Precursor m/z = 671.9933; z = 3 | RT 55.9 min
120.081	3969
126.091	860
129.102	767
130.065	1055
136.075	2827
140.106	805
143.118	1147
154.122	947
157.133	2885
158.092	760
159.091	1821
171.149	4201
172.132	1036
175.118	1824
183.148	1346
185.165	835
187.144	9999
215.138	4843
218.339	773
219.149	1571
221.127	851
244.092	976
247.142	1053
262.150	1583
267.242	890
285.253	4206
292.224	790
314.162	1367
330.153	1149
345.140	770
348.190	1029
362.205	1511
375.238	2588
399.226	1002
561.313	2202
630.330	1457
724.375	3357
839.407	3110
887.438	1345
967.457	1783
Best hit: TIFVTAGDAGNGADYWISR (99%)
Chemical formula: C90H132N24O29 | Calculated mass: 2012.9592 Da | Precursor error: -0.6 ppm | Intensity explained: 62% | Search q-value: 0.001 | Protein: N-acetylglucosaminylphosphatidylinositol deacetylase (AFUA_8G00630, Q4WB08) | Residues: 50-68 | Order not shown by the fragments: T1-I2, V4-N11, G12-A13
Peak assignments:
187.144	a2
215.138	b2
120.081	immonium F
724.375	y5
839.407	y6
136.075	immonium Y
375.238	y3
561.313	y4
175.118	y1
159.091	immonium W
967.457	y8
262.150	y2
219.149	internal-FV-28
362.205	b3
247.142	internal-FV
348.190	internal-FVT
244.092	internal-AGD
345.140	internal-TAGD
158.092	y1-17

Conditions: Recorded for this sample: material: conidial surface peptides (trypsin shaving); medium: potato dextrose agar. Cleavage enzyme: trypsin. Instrument = Q Exactive HF.